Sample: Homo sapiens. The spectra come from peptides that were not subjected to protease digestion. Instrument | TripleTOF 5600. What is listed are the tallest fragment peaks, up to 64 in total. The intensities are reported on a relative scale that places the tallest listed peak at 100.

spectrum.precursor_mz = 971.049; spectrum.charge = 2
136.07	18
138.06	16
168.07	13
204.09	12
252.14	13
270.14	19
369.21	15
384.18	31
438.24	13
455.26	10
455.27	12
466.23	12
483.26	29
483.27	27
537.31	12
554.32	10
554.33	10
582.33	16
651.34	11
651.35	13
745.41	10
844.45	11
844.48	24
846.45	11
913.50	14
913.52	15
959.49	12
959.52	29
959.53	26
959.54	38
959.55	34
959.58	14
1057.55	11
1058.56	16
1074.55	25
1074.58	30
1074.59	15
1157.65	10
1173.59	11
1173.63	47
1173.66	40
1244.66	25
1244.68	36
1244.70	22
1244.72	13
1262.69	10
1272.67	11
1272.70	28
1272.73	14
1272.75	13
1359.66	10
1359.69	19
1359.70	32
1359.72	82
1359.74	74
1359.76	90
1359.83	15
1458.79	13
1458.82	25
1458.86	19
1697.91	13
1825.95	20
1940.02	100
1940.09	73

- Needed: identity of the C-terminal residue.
  Proline [P].

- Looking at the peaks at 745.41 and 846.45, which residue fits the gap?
  The spacing comes out at 101.04. That corresponds to threonine (T), residue mass 101.05.

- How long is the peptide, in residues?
  18 residues in total.

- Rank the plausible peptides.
  1) VPTANVSVVDLTCRLEKP (prob. 0.99)

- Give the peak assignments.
  252.14 → internal-PTA-H2O
270.14 → internal-PTA
369.21 → b4
384.18 → internal-PTAN
455.27 → a5
466.23 → b5-NH3
483.26 → b5
554.33 → a6
582.33 → b6
651.34 → b7-H2O
745.41 → y6
846.45 → y7
913.50 → b17++
959.53 → y8
1057.55 → y9-NH3
1074.55 → y9
1173.63 → y10
1272.70 → y11
1359.74 → y12
1458.79 → y13
1697.91 → b16
1825.95 → b17

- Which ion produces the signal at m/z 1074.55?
  For m/z 1074.55, the assignment is y9: the last 9 residues (DLTCRLEKP), charge 1+.

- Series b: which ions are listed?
  b4, b5, b6, b16 and b17.